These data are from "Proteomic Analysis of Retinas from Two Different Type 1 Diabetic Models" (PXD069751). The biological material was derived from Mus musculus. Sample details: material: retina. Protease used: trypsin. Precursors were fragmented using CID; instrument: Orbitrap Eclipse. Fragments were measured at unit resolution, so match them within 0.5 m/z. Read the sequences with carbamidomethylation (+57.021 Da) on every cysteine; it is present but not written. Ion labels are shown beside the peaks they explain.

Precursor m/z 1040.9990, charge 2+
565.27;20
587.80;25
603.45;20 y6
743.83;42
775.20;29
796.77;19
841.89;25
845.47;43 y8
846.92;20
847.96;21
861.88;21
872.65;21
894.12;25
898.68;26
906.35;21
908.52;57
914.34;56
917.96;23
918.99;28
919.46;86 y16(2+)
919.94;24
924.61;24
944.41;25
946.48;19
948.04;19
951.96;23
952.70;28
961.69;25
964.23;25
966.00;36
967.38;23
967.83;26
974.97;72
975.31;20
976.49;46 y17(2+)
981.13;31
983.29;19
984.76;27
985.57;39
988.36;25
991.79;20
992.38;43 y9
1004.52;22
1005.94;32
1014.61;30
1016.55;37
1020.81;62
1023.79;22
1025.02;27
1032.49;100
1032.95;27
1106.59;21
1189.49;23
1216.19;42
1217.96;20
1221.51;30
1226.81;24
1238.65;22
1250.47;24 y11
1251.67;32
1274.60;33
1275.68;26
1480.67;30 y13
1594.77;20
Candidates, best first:
  EDDKLTEEEFIEGTLANK (confident, 99%)
Elemental formula: C89H141N21O36; Intensity explained: 15%; Backbone bonds with an ion: 7 of 17; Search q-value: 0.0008; Neutral mass: 2079.983 Da; Order not fixed by the main ion series: D3-L5, T6-E7, I11-E12, G13-K18